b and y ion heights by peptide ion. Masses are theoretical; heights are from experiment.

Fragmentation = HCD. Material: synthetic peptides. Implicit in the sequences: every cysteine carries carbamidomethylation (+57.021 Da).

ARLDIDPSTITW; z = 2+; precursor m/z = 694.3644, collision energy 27
[306.14, 1000] [y2]; [1082.58, 897] [b10]; [592.32, 485] [b11 2+];
[684.37, 474] [b6]; [969.50, 427] [b9]; [205.10, 414] [y1];
[1183.63, 400] [b11]; [868.45, 119] [b8]; [569.34, 84] [b5];
[704.36, 70] [y6]; [456.26, 40] [b4]; [391.21, 34] [b7 2+];
[541.80, 33] [b10 2+]; [485.25, 32] [b9 2+]; [419.23, 30] [y3];
[781.42, 24] [b7]; [819.39, 12] [y7]; [434.73, 11] [b8 2+]

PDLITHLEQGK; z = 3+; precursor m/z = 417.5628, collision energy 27
[577.31, 1000] [y10 2+]; [574.32, 524] [y5]; [812.43, 483] [y7];
[519.80, 441] [y9 2+]; [406.72, 404] [y7 2+]; [213.09, 383] [b2];
[463.26, 316] [y8 2+]; [356.19, 278] [y6 2+]; [711.38, 253] [y6];
[461.24, 246] [y4]; [339.18, 201] [b6 2+]; [326.17, 200] [b3];
[204.13, 150] [y2]; [332.19, 130] [y3]; [925.51, 117] [y8];
[147.11, 83] [y1]; [677.36, 70] [b6]; [439.26, 66] [b4];
[460.25, 64] [b8 2+]; [540.30, 60] [b5]; [395.73, 39] [b7 2+];
[524.28, 37] [b9 2+]; [552.79, 30] [b10 2+]; [919.49, 22] [b8];
[790.45, 9] [b7]; [287.66, 9] [y5 2+]

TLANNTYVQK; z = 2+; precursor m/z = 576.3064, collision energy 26
[937.47, 1000] [y8]; [215.14, 634] [b2]; [866.44, 285] [y7];
[752.39, 139] [y6]; [286.18, 135] [b3]; [275.17, 124] [y2];
[469.24, 123] [y8 2+]; [638.35, 113] [y5]; [147.11, 104] [y1];
[537.30, 90] [y4]; [374.24, 89] [y3]; [525.78, 75] [y9 2+];
[778.37, 45] [b7]; [514.26, 28] [b5]; [400.22, 27] [b4];
[433.72, 22] [y7 2+]; [877.44, 21] [b8]; [1050.56, 17] [y9];
[615.31, 17] [b6]

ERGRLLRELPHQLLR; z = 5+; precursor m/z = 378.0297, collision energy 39
[175.12, 1000] [y1]; [337.53, 660] [b8 3+]; [288.20, 549] [y2];
[294.52, 404] [b7 3+]; [401.29, 386] [y3]; [407.58, 260] [b10 3+];
[529.35, 247] [y4]; [250.14, 167] [b4 2+]; [441.28, 141] [b7 2+];
[375.23, 126] [b9 3+]; [363.22, 119] [b6 2+]; [333.71, 99] [y5 2+];
[505.80, 69] [b8 2+]; [453.27, 67] [b11 3+]; [286.15, 51] [b2];
[610.86, 46] [b10 2+]; [306.68, 35] [b5 2+]; [666.40, 31] [y5];
[763.46, 19] [y6]; [562.34, 19] [b9 2+]; [725.44, 18] [b6];
[201.15, 12] [y3 2+]

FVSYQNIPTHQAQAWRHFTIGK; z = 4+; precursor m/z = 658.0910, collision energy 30
[889.47, 1000] [y15 2+]; [795.07, 235] [y20 3+]; [247.14, 215] [b2];
[1003.03, 184] [y17 2+]; [593.31, 125] [y15 3+]; [657.86, 124] [y11 2+];
[946.01, 88] [y16 2+]; [790.42, 69] [y13 2+]; [204.13, 68] [y2];
[147.11, 53] [y1]; [1067.06, 50] [y18 2+]; [766.06, 46] [y19 3+];
[711.71, 44] [y18 3+]; [840.94, 43] [y14 2+]; [565.33, 20] [y5];
[721.89, 18] [y12 2+]; [527.28, 18] [y13 3+]; [418.27, 17] [y4];
[702.39, 17] [y6]; [1314.71, 15] [y11]; [858.49, 15] [y7];
[317.22, 14] [y3]